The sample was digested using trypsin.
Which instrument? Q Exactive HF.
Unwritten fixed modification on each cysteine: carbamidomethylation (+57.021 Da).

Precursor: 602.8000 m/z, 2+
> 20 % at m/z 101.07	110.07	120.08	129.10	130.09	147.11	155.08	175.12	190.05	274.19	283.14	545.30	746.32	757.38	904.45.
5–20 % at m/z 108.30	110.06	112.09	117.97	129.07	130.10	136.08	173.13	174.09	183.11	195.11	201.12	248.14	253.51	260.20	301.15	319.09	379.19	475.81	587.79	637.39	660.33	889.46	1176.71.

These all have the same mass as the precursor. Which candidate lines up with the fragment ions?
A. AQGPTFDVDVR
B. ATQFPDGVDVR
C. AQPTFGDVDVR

Chosen: B (ATQFPDGVDVR).

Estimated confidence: 0.99
What each peak is: 175.12 y1 +R, 274.19 y2 +V, 545.30 y5 +GVD, 660.33 y6 +D, 757.38 y7 +P, 379.19 y7^2+, 904.45 y8 +F, 301.15 b3 +ATQ, 155.08 b2-H2O, 283.14 b3-H2O, 101.07 imm. Q, 112.09 imm. R-NH3, 120.08 imm. F